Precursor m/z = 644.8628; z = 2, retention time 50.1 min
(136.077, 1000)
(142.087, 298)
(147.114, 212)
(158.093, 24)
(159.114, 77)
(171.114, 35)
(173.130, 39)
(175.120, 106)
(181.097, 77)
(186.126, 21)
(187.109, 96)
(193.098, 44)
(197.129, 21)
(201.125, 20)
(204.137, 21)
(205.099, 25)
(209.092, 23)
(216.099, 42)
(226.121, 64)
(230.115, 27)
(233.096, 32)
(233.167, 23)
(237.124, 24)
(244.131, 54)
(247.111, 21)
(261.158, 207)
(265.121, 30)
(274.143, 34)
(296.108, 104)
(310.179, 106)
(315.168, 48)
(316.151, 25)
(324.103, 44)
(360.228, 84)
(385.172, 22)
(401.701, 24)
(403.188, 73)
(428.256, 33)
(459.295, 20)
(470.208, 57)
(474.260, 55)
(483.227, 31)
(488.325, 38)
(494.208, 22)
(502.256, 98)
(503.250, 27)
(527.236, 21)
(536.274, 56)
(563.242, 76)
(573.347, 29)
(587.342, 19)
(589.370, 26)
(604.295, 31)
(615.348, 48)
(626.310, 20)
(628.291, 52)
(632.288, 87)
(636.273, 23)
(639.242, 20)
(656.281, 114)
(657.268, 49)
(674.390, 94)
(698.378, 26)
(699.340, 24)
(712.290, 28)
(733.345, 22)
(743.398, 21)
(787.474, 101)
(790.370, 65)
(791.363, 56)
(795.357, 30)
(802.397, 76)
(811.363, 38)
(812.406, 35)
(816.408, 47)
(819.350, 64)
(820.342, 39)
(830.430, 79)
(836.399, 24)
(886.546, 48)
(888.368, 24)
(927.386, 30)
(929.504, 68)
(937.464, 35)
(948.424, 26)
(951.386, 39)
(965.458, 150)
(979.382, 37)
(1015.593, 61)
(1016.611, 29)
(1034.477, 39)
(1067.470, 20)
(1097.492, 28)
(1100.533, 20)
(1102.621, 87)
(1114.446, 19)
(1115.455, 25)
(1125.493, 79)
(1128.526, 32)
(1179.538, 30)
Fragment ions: 147.114 y1, 159.114 a1, 244.131 y2-NH3, 261.158 y2, 274.143 b2, 315.168 internal TNV, 316.151 internal SEV, 360.228 y3, 385.172 b3-H2O, 403.188 b3, 428.256 internal VITN, 459.295 y4, 474.260 a4, 502.256 b4, 573.347 y5, 587.342 a5, 615.348 b5, 674.390 y6, 698.378 b6-H2O, 787.474 y7, 830.430 b7, 886.546 y8, 929.504 b8, 1015.593 y9, 1102.621 y10
Assignment: K(+58.01)SEVITNVVNK
Confidence in the match: 75%
Neutral mass: 1287.711 Da

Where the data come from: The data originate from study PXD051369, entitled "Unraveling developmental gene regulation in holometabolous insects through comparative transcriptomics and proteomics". In terms of species, the sample is from Bombyx mori. Conditions of this sample: material: whole animal; time: egg, freshly laid (white); stage: egg. The protease here was trypsin. Acquired on Orbitrap Exploris 480 with HCD.